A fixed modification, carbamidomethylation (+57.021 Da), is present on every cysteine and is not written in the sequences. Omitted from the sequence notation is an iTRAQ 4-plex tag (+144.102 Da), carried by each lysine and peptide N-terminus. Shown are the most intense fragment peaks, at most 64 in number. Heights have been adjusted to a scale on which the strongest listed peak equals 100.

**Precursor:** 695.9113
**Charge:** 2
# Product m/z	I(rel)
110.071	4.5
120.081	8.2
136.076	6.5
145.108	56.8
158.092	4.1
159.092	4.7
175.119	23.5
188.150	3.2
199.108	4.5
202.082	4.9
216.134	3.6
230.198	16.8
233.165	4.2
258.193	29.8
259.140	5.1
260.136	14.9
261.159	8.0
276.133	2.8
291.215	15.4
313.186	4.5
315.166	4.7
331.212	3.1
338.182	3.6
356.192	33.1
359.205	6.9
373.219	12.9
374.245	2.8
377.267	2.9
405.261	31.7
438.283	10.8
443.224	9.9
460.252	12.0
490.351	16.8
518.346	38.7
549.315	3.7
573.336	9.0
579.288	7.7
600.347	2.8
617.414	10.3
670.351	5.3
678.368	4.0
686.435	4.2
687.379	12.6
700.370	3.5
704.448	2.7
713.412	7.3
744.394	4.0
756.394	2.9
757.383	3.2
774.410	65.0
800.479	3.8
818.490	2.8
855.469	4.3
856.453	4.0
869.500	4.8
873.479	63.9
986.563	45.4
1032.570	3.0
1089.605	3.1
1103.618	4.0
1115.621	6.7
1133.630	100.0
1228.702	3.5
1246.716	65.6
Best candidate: IFLVSNLSPTR (confident, 99%)
Modifications: only the fixed ones | Formula: C61[13C]3H107N16[15N]O17 | Calculated monoisotopic mass: 1389.8102 Da | Matched intensity: 77% | Backbone bonds with an ion: 9 of 10 | Protein match: Interferon-inducible GTPase 5 (Irgc, Q8C262) | Precursor neutral mass: 1389.808 Da | Stretches of unproven order: P9-T10
Identified fragments: 175.12 y1+, 373.22 y3+, 460.25 y4+, 573.34 y5+, 687.38 y6+, 774.41 y7+, 873.48 y8+, 986.56 y9+, 1133.63 y10+, 258.19 b1+, 405.26 b2+, 518.35 b3+, 617.41 b4+, 704.45 b5+, 818.49 b6+, 158.09 y1-NH3+, 259.14 y2-NH3+, 356.19 y3-NH3+, 443.22 y4-NH3+, 670.35 y6-NH3+, 756.39 y7-H2O+, 757.38 y7-NH3+, 855.47 y8-H2O+, 856.45 y8-NH3+, 1115.62 y10-H2O+, 686.44 b5-H2O+, 800.48 b6-H2O+, 230.20 a1+, 377.27 a2+, 490.35 a3+, 199.11 PT internal, 202.08 SN internal, 233.17 FL-CO internal, 261.16 FL internal, 315.17 SNL internal, 120.08 imm(F), 145.11 intact tag

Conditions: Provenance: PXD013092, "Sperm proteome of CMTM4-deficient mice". The sample was obtained from Mus musculus. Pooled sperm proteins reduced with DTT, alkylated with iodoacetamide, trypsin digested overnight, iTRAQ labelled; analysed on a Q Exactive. Sample details: material: sperm; itraq mix: Cmtm4 knockout and wild type. Digestion enzyme: trypsin. The peptides were measured on Q Exactive.